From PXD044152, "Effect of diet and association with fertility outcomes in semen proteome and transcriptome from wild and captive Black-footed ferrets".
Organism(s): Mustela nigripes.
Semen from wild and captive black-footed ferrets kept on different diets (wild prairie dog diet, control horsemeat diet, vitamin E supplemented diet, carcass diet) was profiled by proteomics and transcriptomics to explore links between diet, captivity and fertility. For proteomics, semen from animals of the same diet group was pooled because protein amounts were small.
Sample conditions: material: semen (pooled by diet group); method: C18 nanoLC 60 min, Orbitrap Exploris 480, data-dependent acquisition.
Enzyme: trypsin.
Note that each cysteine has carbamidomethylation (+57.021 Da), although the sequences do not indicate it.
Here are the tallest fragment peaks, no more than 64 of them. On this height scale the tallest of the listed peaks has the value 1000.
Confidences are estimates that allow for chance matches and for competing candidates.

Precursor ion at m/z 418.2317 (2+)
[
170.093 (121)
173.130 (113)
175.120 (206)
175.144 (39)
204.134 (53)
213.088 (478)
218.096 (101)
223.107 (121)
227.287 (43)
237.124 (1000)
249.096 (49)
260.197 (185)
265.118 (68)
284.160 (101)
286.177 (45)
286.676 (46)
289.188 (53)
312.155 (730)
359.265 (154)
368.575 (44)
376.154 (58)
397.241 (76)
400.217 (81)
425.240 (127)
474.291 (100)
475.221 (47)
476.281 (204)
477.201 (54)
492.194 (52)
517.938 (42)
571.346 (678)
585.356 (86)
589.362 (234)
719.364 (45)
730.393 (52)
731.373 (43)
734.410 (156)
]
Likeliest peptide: TYVPDLK
Match probability: 0.60
Measured neutral mass: 834.449 Da
Peaks accounted for: {"260.197": "y2", "571.346": "y5", "286.177": "y5++", "734.410": "y6", "265.118": "b2", "237.124": "a2", "312.155": "internal-VPD", "425.240": "internal-VPDL", "475.221": "internal-YVPD"}